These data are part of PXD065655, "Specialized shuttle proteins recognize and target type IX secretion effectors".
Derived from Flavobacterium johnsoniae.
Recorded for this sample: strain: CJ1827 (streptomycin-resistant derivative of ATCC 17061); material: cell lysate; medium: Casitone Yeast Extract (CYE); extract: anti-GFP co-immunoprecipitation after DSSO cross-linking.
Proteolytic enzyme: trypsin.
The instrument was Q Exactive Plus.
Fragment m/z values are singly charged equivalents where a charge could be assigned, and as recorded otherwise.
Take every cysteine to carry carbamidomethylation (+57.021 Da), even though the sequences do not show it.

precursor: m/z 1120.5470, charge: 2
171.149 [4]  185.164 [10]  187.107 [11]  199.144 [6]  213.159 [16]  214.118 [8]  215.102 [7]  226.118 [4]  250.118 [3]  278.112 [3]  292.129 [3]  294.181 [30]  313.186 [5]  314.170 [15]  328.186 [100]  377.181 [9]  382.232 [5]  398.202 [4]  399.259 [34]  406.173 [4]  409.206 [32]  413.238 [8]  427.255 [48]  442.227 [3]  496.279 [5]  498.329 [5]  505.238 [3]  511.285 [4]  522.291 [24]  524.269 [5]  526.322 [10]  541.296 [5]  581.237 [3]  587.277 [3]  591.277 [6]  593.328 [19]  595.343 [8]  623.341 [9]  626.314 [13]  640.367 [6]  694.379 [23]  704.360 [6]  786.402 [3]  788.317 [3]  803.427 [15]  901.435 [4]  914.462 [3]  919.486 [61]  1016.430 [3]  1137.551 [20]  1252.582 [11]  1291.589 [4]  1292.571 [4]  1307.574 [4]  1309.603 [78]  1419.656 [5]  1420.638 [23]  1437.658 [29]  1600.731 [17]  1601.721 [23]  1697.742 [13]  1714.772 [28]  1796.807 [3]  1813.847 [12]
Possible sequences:
1) VLDVVNYQGDW(diox)PQTAIDFK [0.90]
Chemical formula: C102H150N24O33
Intensity explained: 92%
Order not shown by the fragments: V1-L2, P12-Q13, F18-K19
Fragment annotation:
294.181,y2
409.206,y3
522.291,y4
593.328,y5
694.379,y6
919.486,y8
1137.551,y9
1252.582,y10
1309.603,y11
1437.658,y12
1600.731,y13
1714.772,y14
1813.847,y15
213.159,b2
328.186,b3
427.255,b4
526.322,b5
640.367,b6
803.427,b7
1291.589,y11-H2O
1292.571,y11-NH3
1419.656,y12-H2O
1420.638,y12-NH3
1697.742,y14-NH3
1796.807,y15-NH3
623.341,b6-NH3
786.402,b7-NH3
914.462,b8-NH3
185.164,a2
399.259,a4
498.329,a5
171.149,int VV-CO
187.107,int DV-CO
199.144,int VV
214.118,int VN
215.102,int DV
226.118,int PQ
250.118,int NY-CO
278.112,int NY
292.129,int YQ
313.186,int VVN
314.170,int DVV
377.181,int VNY
398.202,int PQTA
406.173,int NYQ
505.238,int VNYQ
511.285,int PQTAI
626.314,int PQTAID
1601.721,y13 M+1